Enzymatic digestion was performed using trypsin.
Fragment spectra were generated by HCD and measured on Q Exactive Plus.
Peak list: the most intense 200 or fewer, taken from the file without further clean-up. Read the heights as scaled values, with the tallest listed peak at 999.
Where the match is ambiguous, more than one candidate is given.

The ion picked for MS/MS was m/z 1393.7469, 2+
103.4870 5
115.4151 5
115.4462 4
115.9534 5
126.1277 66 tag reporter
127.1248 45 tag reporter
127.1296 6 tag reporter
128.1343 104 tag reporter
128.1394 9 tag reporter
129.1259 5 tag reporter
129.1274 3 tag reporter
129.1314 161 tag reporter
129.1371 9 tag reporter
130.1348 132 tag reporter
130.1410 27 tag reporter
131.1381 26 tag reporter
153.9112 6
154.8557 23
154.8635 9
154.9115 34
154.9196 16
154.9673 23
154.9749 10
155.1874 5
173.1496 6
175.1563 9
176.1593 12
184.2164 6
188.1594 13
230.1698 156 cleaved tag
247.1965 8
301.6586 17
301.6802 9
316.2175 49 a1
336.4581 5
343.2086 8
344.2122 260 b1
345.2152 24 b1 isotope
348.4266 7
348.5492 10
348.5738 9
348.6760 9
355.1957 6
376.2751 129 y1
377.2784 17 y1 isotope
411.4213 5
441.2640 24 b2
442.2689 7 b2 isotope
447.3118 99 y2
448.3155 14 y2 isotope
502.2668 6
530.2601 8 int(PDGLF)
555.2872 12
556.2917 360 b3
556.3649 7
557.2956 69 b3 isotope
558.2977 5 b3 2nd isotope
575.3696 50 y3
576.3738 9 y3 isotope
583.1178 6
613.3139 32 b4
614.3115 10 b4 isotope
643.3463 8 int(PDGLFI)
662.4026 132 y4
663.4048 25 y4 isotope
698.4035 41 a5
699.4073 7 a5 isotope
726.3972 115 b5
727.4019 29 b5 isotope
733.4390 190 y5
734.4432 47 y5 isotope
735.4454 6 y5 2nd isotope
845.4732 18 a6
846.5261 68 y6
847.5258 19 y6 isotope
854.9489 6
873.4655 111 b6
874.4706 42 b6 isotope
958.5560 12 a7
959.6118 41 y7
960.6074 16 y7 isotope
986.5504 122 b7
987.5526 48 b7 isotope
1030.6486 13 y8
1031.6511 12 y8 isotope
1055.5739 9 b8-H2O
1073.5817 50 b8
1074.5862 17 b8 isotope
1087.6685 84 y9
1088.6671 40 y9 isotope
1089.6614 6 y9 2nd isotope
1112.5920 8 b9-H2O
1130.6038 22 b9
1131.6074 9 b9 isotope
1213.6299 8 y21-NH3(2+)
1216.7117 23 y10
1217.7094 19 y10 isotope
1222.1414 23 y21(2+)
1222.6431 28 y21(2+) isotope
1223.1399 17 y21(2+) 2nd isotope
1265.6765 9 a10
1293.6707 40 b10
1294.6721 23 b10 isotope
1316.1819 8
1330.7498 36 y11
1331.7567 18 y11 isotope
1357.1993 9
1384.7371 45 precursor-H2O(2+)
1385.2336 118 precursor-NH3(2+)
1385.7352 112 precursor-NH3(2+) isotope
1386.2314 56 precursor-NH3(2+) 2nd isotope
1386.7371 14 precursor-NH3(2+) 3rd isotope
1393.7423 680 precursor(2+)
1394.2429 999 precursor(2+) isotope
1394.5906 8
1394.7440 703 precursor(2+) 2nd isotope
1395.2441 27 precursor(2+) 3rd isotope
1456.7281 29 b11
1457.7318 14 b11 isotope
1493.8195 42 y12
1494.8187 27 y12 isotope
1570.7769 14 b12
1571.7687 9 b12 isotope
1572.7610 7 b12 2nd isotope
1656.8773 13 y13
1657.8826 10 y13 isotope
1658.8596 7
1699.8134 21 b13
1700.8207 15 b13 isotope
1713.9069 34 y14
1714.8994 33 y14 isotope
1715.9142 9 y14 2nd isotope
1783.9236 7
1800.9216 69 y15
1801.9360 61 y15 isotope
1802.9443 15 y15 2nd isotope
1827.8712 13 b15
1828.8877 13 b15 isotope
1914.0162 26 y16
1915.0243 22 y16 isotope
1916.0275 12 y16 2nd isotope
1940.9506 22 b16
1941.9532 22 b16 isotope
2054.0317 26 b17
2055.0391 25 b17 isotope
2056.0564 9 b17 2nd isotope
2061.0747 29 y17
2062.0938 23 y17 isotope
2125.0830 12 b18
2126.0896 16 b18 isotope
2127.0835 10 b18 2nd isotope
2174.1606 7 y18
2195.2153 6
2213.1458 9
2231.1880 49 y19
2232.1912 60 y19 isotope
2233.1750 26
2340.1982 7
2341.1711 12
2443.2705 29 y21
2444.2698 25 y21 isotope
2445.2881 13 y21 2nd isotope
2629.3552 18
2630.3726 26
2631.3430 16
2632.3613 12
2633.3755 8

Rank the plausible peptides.
[+229.1629]-NPDGLFISGYYNEGALIASQAK[+229.1629], high

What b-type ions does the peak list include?
b1, b2, b3, b4, b5, b6, b7, b8, b9, b10, b11, b12, b13, b15, b16, b17 and b18.

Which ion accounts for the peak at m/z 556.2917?
Ion: b3. m/z: 556.2917. Corresponds to the first 3 residues (NPD), charge 1+.

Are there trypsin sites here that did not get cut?
There are none.

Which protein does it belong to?
Branched-chain amino acid ABC transporter substrate-binding protein (E8L03_05720, A0ABX6NFS6), residues 223 to 244 (shared; other genes: 1).